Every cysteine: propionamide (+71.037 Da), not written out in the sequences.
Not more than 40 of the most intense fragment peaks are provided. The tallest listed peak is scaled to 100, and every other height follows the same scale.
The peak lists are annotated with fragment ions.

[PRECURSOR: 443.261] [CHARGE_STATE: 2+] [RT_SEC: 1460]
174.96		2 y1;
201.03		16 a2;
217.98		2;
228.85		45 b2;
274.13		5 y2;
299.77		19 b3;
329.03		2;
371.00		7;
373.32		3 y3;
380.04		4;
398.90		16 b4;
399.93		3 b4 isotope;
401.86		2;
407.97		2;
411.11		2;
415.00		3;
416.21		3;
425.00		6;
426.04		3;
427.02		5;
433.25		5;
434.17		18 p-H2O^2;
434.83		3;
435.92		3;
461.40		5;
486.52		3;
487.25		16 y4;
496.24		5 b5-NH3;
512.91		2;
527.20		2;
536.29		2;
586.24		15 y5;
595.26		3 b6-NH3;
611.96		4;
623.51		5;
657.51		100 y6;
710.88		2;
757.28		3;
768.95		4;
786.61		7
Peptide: VEAVNVVR
Match confidence: confident
Mods: none | Chemical formula: C38H68N12O12 | Theoretical neutral mass: 884.5080 Da | Matched intensity: 75% | Cleavages seen: 6 of 7 | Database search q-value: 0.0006 | Protein match: Large ribosomal subunit protein uL23 (rplW, A0ABQ0E9J8) | Organism: Desulfovibrio falkowii

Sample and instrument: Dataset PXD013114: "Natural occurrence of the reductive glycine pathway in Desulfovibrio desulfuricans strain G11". Organism of origin: Desulfovibrio falkowii. Cell pellets sonicated; 10 µg protein on C18 Empore stage-tip, DTT reduction, alkylation, on-tip trypsin digestion; nanoLC (Magic C18AQ) with LTQ-Orbitrap XL, label-free. Recorded for this sample: strain: G11 (DSM 7057); material: cells; medium: heterotrophic (acetate/H2/CO2/sulphate); time: late exponential phase. Cleavage enzyme: trypsin. Fragmentation: CID. Fragment tolerance: 0.5 m/z.